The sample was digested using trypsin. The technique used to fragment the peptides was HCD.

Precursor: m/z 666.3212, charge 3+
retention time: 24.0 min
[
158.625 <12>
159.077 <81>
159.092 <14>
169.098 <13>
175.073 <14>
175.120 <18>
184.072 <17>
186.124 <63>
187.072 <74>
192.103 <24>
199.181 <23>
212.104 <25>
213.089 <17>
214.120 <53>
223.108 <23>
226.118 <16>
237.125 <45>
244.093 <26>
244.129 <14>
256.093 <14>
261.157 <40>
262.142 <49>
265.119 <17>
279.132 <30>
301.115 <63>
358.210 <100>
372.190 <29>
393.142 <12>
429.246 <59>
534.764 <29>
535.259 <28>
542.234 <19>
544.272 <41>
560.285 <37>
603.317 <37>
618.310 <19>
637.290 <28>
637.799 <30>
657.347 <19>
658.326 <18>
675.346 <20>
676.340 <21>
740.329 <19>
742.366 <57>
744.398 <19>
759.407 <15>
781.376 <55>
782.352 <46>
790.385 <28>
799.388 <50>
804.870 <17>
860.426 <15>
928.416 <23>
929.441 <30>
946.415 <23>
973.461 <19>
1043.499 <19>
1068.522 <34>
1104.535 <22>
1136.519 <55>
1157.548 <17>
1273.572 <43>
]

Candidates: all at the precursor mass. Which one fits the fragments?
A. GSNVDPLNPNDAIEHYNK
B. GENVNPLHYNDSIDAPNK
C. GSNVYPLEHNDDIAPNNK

B fits best. Series b and y, matched ions: 1 for A, 14 for B and 2 for C.

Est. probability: 0.99
Peaks accounted for:
159.077 → a2
169.098 → int. AP
186.124 → int. NV-28
187.072 → b2
212.104 → int. NP
214.120 → int. NV
244.093 → int. EN
244.129 → y2-17
261.157 → y2
301.115 → b3
358.210 → y3
393.142 → int. YND
429.246 → y4
544.272 → y5
637.290 → y11^2
657.347 → y6
742.366 → y13^2
744.398 → y7
790.385 → y14-18^2
799.388 → y14^2
973.461 → y9
1136.519 → y10
1273.572 → y11